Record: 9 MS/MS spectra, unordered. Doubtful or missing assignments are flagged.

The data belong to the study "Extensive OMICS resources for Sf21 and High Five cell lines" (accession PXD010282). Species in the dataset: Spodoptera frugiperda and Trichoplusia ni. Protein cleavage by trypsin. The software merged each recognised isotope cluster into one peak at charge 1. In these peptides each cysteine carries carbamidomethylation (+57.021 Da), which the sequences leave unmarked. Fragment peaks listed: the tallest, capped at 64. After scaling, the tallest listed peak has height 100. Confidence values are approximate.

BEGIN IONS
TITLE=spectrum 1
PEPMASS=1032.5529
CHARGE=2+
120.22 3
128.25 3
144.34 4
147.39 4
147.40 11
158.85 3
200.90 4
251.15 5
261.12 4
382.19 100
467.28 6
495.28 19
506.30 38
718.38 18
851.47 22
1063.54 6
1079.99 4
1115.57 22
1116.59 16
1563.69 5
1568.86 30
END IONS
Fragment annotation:
mz,ion
506.30,y4
718.38,y6
1115.57,y10
382.19,b3
495.28,b4
467.28,a4
251.15,internal-HI
261.12,internal-PY
Rank 1: IMHIPLKDPSNVPDPYVK at M+1 (very likely)
Cleavages seen: 5 of 17

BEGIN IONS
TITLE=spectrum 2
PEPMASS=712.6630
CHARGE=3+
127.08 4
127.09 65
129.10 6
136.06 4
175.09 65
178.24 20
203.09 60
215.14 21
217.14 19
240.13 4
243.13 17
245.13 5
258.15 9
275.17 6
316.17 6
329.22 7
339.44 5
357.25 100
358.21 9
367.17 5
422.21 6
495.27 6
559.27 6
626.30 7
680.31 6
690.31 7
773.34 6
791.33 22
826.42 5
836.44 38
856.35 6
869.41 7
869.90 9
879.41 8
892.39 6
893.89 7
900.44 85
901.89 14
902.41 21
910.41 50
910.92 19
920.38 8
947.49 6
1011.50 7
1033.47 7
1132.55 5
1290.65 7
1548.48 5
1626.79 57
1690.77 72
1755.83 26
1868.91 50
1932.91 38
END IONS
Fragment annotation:
mz,ion
275.17,y2
422.21,y3
559.27,y4
690.31,y5
900.44,y7
1690.77,y14
910.41,y15 2+
1932.91,y16
203.09,b2
316.17,b3
129.10,y1-H2O
258.15,y2-NH3
358.21,y3-CH4SO
495.27,y4-CH4SO
836.44,y7-CH4SO
901.89,y15-NH3 2+
175.09,a2
367.17,internal-THQ
Rank 1: AMIESSYSTHQPLMHM[Oxidation]QK at M+1 (very likely)
Cleavages seen: 8 of 17

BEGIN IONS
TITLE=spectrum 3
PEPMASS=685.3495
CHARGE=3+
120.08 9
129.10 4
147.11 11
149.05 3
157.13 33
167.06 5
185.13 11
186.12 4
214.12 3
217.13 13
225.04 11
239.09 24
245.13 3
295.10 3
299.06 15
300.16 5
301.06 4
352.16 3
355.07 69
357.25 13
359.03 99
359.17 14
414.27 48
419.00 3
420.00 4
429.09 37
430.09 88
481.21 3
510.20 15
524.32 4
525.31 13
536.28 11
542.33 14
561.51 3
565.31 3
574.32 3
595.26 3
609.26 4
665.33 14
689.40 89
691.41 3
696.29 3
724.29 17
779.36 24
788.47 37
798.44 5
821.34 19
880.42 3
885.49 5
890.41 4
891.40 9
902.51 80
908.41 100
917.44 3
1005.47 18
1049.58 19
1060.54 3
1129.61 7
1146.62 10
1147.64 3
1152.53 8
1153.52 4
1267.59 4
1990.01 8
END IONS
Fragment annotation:
mz,ion
147.11,y1
357.25,y3
414.27,y4
542.33,y5
689.40,y6
788.47,y7
902.51,y8
1049.58,y9
1146.62,y10
185.13,b2
300.16,b3
536.28,b5
665.33,b6
779.36,b7
908.41,b8
1005.47,b9
1152.53,b10
129.10,y1-H2O
525.31,y5-NH3
885.49,y8-NH3
1129.61,y10-NH3
565.31,y10-NH3 2+
890.41,b8-H2O
891.40,b8-NH3
157.13,a2
880.42,a8
186.12,internal-NV-CO
214.12,internal-NV
217.13,internal-PF-CO
245.13,internal-PF
352.16,internal-DVH
359.17,internal-PFN
510.20,internal-HENE
120.08,imm. F
Rank 1: ALDVHENEPFNVFQGPLK (near certain)
Cleavages seen: 14 of 17

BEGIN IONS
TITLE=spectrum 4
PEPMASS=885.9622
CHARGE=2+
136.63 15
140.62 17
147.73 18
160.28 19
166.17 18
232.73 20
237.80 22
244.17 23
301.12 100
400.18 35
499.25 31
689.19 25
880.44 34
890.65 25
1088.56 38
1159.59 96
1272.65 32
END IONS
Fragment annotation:
mz,ion
880.44,y8
1088.56,y10
1159.59,y11
1272.65,y12
301.12,b3
400.18,b4
499.25,b5
Rank 1: [Carbamyl]-AADVVLAAHYASEAALR (long shot)

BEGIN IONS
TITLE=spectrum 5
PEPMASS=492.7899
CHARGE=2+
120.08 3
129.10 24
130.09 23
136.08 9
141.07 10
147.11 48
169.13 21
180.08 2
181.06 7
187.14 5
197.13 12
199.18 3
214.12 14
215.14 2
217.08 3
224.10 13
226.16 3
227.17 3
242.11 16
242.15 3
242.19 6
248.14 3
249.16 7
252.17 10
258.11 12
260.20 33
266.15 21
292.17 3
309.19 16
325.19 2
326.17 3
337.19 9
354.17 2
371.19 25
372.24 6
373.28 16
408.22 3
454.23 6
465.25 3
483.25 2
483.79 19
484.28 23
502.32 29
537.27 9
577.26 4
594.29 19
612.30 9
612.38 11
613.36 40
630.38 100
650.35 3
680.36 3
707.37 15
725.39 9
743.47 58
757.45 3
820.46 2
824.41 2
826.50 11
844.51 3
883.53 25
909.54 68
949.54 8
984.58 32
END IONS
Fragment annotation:
mz,ion
147.11,y1
260.20,y2
373.28,y3
502.32,y4
630.38,y5
743.47,y6
372.24,y6 2+
844.51,y7
141.07,b2
242.11,b3
483.25,b5
612.30,b6
725.39,b7
129.10,y1-H2O
130.09,y1-NH3
242.19,y2-H2O
612.38,y5-H2O
613.36,y5-NH3
826.50,y7-H2O
909.54,y8-H2O
224.10,b3-H2O
337.19,b4-H2O
465.25,b5-H2O
594.29,b6-H2O
707.37,b7-H2O
820.46,b8-H2O
214.12,a3
483.79,p-H2O 2+
484.28,p-NH3 2+
984.58,p
187.14,internal-TI-CO
197.13,internal-TI-H2O
199.18,internal-IL-CO
215.14,internal-TI
227.17,internal-IL
242.15,internal-IQ
258.11,internal-QE
371.19,internal-IQE
Rank 1: GT[Dehydrated]TIQEILK (likely); else GTT[Dehydrated]IQEILK (long shot)
Localization is not certain.

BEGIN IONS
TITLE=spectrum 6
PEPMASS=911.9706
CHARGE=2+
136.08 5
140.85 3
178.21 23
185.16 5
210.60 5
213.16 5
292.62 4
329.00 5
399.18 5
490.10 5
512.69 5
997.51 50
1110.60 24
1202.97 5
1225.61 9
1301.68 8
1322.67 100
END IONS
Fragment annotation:
mz,ion
997.51,y7
1110.60,y8
1225.61,y9
1322.67,y10
213.16,b2
185.16,a2
136.08,imm. Y
Rank 1: VLSSNPDIYTLW[Dioxidation]NIR (long shot)

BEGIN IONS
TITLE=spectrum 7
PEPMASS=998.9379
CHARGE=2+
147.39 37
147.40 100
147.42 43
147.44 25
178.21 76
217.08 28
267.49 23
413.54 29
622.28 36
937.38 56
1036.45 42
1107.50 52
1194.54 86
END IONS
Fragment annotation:
mz,ion
622.28,y5
937.38,y8
1036.45,y9
1107.50,y10
1194.54,y11
217.08,a2
Rank 1: EDSELDLSAVEADQMGMR at M+1 (very likely)
Cleavages seen: 5 of 17

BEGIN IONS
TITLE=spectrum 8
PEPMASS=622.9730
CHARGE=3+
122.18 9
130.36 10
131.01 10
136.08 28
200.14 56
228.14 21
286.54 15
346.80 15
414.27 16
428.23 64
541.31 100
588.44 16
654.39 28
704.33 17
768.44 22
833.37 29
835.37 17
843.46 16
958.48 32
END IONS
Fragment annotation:
mz,ion
704.33,y6
833.37,y7
428.23,b4
541.31,b5
654.39,b6
768.44,b7
200.14,y2-H2O
228.14,internal-IN
136.08,imm. Y
Rank 1: RAAEIINTYEQNDEAK at M+2 (very likely)
Cleavages seen: 6 of 15

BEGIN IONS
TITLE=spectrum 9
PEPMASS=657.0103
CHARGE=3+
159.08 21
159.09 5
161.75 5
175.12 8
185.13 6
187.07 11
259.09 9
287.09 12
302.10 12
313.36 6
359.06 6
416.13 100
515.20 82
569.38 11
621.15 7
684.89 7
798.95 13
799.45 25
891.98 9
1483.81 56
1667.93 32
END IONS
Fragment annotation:
mz,ion
175.12,y1
684.89,y11 2+
1483.81,y12
798.95,y13 2+
1667.93,y14
891.98,y15 2+
187.07,b2
302.10,b3
159.08,a2
159.09,imm. W
799.45,y13 2+ M+1
Rank 1: DADALDNWITN[Deamidated]RVPLVR (toss-up); else DADALDN[Deamidated]WITNRVPLVR (toss-up)
Localization is not certain.